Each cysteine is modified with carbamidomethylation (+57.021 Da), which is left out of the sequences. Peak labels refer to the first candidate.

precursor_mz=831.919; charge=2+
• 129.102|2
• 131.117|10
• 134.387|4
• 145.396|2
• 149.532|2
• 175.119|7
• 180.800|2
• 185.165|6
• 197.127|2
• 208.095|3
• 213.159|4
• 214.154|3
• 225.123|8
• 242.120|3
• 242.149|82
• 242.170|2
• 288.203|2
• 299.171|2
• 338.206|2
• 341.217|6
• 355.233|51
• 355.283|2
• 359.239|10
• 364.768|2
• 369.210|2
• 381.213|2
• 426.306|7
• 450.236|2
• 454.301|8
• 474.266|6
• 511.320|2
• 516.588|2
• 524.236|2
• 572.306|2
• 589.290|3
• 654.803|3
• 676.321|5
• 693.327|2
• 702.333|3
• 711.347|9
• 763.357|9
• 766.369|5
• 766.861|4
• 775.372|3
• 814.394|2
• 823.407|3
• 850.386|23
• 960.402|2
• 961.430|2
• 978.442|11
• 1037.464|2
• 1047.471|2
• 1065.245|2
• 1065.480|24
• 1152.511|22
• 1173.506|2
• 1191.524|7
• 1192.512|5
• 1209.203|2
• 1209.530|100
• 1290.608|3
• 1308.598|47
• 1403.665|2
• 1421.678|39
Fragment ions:
ion	m/z
y(1) +R	175.12
y(2) +I	288.20
y(3) +A	359.24
y(4) +D	474.27
y(5) +D	589.29
y(6) +S	676.32
y(7) +S	763.36
y(8) +S	850.39
y(9) +Q	978.44
y(10) +S	1065.48
y(11) +S	1152.51
y(12) +G	1209.53
y(13) +V	1308.60
y(13)^2	654.80
y(14) +L	1421.68
y(14)^2	711.35
y(15)^2 +Q	775.37
b(2) +IQ	242.15
b(3) +L	355.23
b(4) +V	454.30
b(5) +G	511.32
y(9)-NH3	961.43
y(10)-H2O	1047.47
y(10)-H2O^2	524.24
y(12)-H2O	1191.52
y(12)-NH3	1192.51
y(14)-H2O	1403.67
y(14)-H2O^2	702.33
y(15)-H2O^2	766.37
y(15)-NH3^2	766.86
b(2)-NH3	225.12
b(3)-NH3	338.21
a(2)	214.15
a(4)	426.31
precursor-NH3^2	823.41
internal LV-CO	185.17
internal LV	213.16
internal QLV	341.22
Ranking:
- IQLVGSSQSSSDDAIR (high, 99%)
Modified residues: none
Calculated monoisotopic mass: 1661.8220 Da
Intensity explained: 90%
Bonds covered: 15 of 15
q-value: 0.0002
Stretches of unproven order: none

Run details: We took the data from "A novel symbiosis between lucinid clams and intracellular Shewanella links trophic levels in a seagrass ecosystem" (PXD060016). Conditions of this sample: organism: Loripes orbiculatus with symbionts (Candidatus Thiodiazotropha taylori, Shewanella sp.); material: gill tissue; setting: intertidal seagrass sediment. The protease used was trypsin. Instrument used: Q Exactive HF. Fragmentation used: HCD.